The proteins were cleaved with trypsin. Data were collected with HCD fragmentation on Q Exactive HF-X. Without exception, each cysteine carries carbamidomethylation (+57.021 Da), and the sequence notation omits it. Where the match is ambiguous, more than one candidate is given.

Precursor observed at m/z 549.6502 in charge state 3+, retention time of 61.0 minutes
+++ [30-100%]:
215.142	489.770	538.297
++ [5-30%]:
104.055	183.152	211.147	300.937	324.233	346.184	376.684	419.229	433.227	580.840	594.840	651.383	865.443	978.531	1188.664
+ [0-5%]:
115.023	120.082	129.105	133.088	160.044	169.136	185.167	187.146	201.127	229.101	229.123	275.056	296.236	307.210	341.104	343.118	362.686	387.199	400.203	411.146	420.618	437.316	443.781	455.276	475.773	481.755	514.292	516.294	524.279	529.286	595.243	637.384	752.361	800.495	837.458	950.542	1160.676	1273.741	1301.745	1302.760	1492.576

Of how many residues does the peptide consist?
It has 14 residues.

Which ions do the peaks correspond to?
215.142: y2, 489.770: b8++, 538.297: b9++, 978.531: b8, 594.840: b10++, 211.147: int(LP), 183.152: int(LP-CO), 433.227: b7++, 376.684: b6++, 324.233: int(ILP), 104.055: M immonium, 1188.664: b10, 865.443: b7, 651.383: b11++, 346.184: y3, 752.361: b6, 950.542: a8, 1160.676: a10, 529.286: b9-H2O++, 455.276: int(PMIL), 437.316: int(ILPI), 387.199: b3

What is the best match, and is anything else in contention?
TERHPMILPIIMPV
Assignment confidence: 99%
Close rivals: none